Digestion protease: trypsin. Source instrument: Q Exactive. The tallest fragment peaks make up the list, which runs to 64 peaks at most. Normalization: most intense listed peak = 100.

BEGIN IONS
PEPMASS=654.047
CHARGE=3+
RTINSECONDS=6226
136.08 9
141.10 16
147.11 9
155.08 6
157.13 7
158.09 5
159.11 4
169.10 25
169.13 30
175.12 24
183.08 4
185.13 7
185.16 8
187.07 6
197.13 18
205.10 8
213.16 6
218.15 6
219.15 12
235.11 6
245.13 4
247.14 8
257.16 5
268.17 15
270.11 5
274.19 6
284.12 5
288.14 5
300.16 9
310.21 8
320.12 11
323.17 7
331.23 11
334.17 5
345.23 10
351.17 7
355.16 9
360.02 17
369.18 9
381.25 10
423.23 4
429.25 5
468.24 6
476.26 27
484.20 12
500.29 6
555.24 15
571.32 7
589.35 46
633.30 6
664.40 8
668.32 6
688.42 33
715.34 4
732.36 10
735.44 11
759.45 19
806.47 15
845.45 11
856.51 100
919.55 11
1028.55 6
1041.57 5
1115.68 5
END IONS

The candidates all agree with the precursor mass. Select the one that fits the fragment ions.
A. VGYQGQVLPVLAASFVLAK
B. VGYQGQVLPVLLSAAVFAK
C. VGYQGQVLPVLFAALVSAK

(A)
Matched b and y fragment ions: 12 for A, 10 for B and 9 for C.

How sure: 99%
Matched peaks: immonium Y at 136.08; y1 at 147.11; y2 at 218.15; y3 at 331.23; b6 at 633.30; y6 at 664.40; b7-NH3 at 715.34; b7 at 732.36; y7 at 735.44; y8 at 806.47; b8 at 845.45; y9 at 919.55; b10 at 1041.57; y11 at 1115.68
Looks chimeric with: EASVDAIVFGDPAVLMAVR, charge 3, m/z 654.01; its peaks: y1 at 175.12; y2 at 274.19; y3 at 345.23; y4 at 476.26; y5 at 589.35; y6 at 688.42; y7 at 759.45; y8 at 856.51; y10 at 1028.55